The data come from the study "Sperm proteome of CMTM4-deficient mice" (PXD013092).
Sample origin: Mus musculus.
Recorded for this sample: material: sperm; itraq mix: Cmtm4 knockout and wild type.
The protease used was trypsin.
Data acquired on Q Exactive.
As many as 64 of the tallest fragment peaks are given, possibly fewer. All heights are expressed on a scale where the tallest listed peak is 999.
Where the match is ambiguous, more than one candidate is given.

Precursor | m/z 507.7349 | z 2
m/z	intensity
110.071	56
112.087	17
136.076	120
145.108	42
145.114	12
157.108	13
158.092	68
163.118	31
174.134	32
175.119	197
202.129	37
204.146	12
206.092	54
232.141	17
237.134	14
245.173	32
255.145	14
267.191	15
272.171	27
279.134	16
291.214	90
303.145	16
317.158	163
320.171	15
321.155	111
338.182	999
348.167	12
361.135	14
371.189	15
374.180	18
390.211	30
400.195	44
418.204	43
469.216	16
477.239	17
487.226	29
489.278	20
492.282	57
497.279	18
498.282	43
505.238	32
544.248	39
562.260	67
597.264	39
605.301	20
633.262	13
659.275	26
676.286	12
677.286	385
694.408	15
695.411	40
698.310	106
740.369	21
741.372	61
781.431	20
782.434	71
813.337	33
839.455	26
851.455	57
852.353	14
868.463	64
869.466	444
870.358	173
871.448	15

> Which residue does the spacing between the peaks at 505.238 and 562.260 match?
A difference of 57.022 is observed; it matches glycine (G), residue mass 57.021.

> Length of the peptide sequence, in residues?
8 residues long.

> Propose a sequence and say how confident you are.
1) [iTRAQ4plex]-GDTSGDYR (confident, 99%)

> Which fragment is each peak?
y2 = 338.182 | b6 = 677.286 | y1 = 175.119 | b2 = 317.158 | Y immonium = 136.076 | y2-17 = 321.155 | y6 = 698.310 | y1-17 = 158.092 | b5 = 562.260 | b3-18 = 400.195 | b3 = 418.204 | cleaved tag = 145.108 | b5-18 = 544.248 | y5 = 597.264 | b1 = 202.129 | y7 = 813.337 | a1 = 174.134 | b4 = 505.238 | a3 = 390.211 | b4-18 = 487.226 | b6-18 = 659.275 | R-17 immonium = 112.087 | a4 = 477.239 | y2-18 = 320.171 | DTSG internal = 361.135 | y1-18 = 157.108